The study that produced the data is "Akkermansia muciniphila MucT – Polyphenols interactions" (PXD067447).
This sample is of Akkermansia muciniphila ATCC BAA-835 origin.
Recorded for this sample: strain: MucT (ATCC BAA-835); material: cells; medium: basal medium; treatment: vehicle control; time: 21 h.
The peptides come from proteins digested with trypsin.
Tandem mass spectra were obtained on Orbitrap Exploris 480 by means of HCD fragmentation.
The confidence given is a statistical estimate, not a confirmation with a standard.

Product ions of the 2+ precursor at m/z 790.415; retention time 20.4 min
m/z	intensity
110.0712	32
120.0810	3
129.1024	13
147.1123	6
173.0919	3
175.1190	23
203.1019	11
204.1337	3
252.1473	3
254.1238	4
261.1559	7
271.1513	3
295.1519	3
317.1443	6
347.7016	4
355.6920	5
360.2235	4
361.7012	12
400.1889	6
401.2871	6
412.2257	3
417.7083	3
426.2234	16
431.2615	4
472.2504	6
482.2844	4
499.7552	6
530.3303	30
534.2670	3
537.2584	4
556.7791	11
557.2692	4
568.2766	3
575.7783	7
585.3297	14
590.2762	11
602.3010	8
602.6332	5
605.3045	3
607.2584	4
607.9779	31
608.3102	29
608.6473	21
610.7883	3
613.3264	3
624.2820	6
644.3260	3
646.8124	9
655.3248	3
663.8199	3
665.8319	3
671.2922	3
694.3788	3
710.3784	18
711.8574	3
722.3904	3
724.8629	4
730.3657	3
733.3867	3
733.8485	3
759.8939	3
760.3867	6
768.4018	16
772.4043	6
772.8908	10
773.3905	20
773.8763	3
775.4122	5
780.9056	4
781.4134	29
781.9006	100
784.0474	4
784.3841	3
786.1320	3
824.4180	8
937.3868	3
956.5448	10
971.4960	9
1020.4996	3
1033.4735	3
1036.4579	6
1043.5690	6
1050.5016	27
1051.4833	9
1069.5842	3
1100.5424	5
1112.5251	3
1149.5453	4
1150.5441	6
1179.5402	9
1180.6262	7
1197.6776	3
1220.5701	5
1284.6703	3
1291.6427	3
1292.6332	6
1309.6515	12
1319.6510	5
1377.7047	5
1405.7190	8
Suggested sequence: NREHSPLTDELIR - 99%
Mods: none
Formula: C66H110N22O23
Share of listed intensity explained: 43%
Bonds covered: 10 of 12
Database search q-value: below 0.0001
Source protein: Formate acetyltransferase (Amuc_1543, B2ULH7)
Protein's organism: Akkermansia muciniphila
Observed mass: 1578.815 Da
Order not shown by the fragments: P6-L7, T8-D9
What each peak is: y1 175.1190 | y3 401.2871 | y4 530.3303 | y8 956.5448 | y9 1043.5690 | y10 1180.6262 | y11 1309.6515 | y12++ 733.3867 | b2 271.1513 | b3 400.1889 | b4 537.2584 | b5 624.2820 | b7++ 417.7083 | b9 1050.5016 | b10 1179.5402 | b10++ 590.2762 | b11 1292.6332 | b11++ 646.8124 | b12 1405.7190 | y11-H2O 1291.6427 | b2-NH3 254.1238 | b5-NH3 607.2584 | b9-NH3 1033.4735 | a12 1377.7047 | p-H2O++ 781.4134 | p-NH3++ 781.9006 | imm. H 110.0712